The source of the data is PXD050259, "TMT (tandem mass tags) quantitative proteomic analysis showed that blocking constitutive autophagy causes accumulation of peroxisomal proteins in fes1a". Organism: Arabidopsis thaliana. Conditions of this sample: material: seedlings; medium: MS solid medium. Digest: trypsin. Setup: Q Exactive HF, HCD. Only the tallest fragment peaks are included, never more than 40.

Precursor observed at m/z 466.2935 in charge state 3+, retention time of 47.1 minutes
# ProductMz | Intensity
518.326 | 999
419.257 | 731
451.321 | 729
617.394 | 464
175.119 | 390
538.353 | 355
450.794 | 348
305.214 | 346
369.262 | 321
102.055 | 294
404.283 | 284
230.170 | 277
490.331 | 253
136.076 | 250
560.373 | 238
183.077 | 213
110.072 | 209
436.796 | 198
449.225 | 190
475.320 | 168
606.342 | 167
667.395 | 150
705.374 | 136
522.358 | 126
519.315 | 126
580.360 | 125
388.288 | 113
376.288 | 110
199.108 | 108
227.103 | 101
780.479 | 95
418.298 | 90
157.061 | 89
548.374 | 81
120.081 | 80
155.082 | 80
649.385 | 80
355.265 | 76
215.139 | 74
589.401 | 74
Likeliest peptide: [TMTpro]-NVVLESK[TMTpro]
Confidence in the match: secure, 99%
Mods: a TMTpro tag on the N-terminus and a TMTpro tag on K7; Formula: C50[13C]14H111N11[15N]4O18; Error: +0.3 ppm; Share of listed intensity explained: 49%; Measured neutral mass: 1395.859 Da; Residues the ladder does not order: none
Ion assignments:
102.055 → imm. E
305.214 → intact tag
419.257 → b1+
451.321 → y1+
490.331 → a2+
518.326 → b2+
538.353 → y2+
589.401 → a3+
617.394 → b3+
649.385 → y3-H2O+
667.395 → y3+
780.479 → y4+